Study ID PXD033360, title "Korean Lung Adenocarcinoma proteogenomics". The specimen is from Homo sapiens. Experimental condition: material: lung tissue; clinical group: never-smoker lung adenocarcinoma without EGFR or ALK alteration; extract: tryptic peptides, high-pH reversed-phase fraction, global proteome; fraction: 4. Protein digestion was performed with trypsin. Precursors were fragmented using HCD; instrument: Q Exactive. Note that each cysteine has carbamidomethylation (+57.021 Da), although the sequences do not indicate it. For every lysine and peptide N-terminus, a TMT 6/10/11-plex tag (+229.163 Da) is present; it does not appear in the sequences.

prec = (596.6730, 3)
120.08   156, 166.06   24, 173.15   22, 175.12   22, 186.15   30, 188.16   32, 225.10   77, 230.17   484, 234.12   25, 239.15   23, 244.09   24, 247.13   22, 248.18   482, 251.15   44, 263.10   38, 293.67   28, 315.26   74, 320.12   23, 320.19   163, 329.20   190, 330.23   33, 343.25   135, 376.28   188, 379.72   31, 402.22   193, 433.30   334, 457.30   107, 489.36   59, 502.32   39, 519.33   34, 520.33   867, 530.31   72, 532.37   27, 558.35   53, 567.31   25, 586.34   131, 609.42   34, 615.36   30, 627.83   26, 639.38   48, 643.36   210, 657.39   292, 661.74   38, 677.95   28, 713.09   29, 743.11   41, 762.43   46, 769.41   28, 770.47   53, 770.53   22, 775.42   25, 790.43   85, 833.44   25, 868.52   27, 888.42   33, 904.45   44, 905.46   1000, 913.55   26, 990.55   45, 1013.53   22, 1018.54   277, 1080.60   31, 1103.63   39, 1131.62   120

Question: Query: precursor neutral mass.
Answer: That works out to 1786.997 Da: (m/z − 1.00728) × 3.

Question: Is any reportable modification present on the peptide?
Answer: No reportable modification.

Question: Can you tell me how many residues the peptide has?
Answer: Length: 12 residues.

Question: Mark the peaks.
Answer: F immonium 120.08, int(HS) 225.10, tag ion 230.17, int(NE) 244.09, int(LH) 251.15, int(FD) 263.10, a1 315.26, int(GFD) 320.12, y4-H2O²⁺ 320.19, y4²⁺ 329.20, b1 343.25, y1 376.28, y2 433.30, b2 457.30, y3-H2O 502.32, y3 520.33, a3 558.35, b3 586.34, a4 615.36, y4-H2O 639.38, b4 643.36, y4 657.39, a5 762.43, y5 770.47, b5 790.43, b6-NH3 888.42, b6 905.46, a7 990.55, b7 1018.54, a8 1103.63, b8 1131.62

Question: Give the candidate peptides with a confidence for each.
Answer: INEGFDLLHSGK
Confidence: high
Lower-ranked matches: none

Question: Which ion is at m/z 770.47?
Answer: The ion at m/z 770.47 is y5, corresponding to the last 5 residues (LHSGK), charge 1+.

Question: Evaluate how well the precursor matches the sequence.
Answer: The error is -0.6 ppm relative to the theoretical m/z of 596.6734.

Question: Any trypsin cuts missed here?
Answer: No, none.